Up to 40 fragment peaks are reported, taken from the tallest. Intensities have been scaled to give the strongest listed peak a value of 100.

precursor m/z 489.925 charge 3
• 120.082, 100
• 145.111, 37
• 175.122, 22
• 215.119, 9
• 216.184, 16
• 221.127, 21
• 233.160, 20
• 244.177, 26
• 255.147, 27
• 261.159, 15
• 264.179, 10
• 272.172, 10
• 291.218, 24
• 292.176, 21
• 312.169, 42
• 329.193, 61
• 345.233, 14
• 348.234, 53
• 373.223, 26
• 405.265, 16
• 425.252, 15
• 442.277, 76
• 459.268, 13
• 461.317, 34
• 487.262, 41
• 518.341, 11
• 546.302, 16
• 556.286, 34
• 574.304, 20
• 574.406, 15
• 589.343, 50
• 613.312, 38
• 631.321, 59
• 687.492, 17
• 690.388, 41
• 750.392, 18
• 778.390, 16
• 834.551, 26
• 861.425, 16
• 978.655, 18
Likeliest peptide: [+144.1021]-VENSGFTFIGPR (confidence 99%)
Protein: Biotin carboxylase (accC, A0A2W1KKB3); Position in protein: 95-106; Measured neutral mass: 1466.753 Da
Peak labels:
120.082: immonium F
145.111: intact tag
175.122: y(1)
216.184: a(1)
244.177: b(1)
255.147: y(2)-NH3
261.159: internal-FI
272.172: y(2)
312.169: y(3)-NH3
329.193: y(3)
373.223: b(2)
425.252: y(4)-NH3
442.277: y(4)
459.268: a(3)
487.262: b(3)
546.302: a(4)
556.286: b(4)-H2O
574.304: b(4)
589.343: y(5)
613.312: b(5)-H2O
631.321: b(5)
690.388: y(6)
750.392: a(6)
778.390: b(6)
861.425: b(7)-H2O

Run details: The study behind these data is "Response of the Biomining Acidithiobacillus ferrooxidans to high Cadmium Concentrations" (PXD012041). Derived from Acidithiobacillus ferrooxidans ATCC 53993. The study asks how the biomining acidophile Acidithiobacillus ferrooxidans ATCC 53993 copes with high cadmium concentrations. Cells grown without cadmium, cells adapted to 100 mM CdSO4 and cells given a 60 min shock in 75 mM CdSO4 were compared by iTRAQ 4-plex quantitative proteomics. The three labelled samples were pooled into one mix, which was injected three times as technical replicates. The proteins had been digested by trypsin. Spectra were acquired on TripleTOF 5600.